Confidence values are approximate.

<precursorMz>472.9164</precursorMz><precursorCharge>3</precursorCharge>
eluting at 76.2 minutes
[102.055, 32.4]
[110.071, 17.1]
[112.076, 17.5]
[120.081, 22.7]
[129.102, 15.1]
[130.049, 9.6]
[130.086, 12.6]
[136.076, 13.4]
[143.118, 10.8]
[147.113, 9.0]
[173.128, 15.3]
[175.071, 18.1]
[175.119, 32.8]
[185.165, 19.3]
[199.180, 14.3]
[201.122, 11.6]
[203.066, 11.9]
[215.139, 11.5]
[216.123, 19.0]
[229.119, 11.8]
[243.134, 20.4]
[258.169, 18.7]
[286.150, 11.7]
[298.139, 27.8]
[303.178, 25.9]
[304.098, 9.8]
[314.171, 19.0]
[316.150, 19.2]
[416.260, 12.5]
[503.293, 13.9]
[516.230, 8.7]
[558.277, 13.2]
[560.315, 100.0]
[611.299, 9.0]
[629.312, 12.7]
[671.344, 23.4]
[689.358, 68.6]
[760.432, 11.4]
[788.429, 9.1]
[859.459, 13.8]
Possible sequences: {"DSIIEAVEGSLQR": "99%"}
Modifications: none
Calculated mass: 1415.7256 Da
Explained intensity: 70%
Backbone bonds with an ion: 10 of 12
Precursor neutral mass: 1415.727 Da
Ion assignments:
[102.055, 32.4] Imm-E
[110.071, 17.1] unassigned
[112.076, 17.5] unassigned
[120.081, 22.7] unassigned
[129.102, 15.1] unassigned
[130.049, 9.6] unassigned
[130.086, 12.6] unassigned
[136.076, 13.4] unassigned
[143.118, 10.8] unassigned
[147.113, 9.0] unassigned
[173.128, 15.3] internal-SI-CO
[175.071, 18.1] a2
[175.119, 32.8] y1
[185.165, 19.3] unassigned
[199.180, 14.3] unassigned
[201.122, 11.6] internal-SI
[203.066, 11.9] b2
[215.139, 11.5] internal-IE-CO
[216.123, 19.0] unassigned
[229.119, 11.8] internal-VE
[243.134, 20.4] internal-IE
[258.169, 18.7] unassigned
[286.150, 11.7] y2-NH3
[298.139, 27.8] b3-H2O
[303.178, 25.9] y2
[304.098, 9.8] unassigned
[314.171, 19.0] internal-IEA
[316.150, 19.2] b3
[416.260, 12.5] y3
[503.293, 13.9] y4
[516.230, 8.7] unassigned
[558.277, 13.2] b5
[560.315, 100.0] y5
[611.299, 9.0] b6-H2O
[629.312, 12.7] b6
[671.344, 23.4] y6-H2O
[689.358, 68.6] y6
[760.432, 11.4] unassigned
[788.429, 9.1] y7
[859.459, 13.8] y8

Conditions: The sample comes from Maribacter sp. MAR_2009_72. The sample: strain: MAR_2009_72 (DSM 29384); material: cells; medium: HaHa_100V with 0.3 g/L casamino acids; treatment: galactose; dose: 2 g/L; time: harvest at OD600 0.25. Cleaved with trypsin. Fragmentation was carried out by HCD, with Q Exactive HF as the instrument.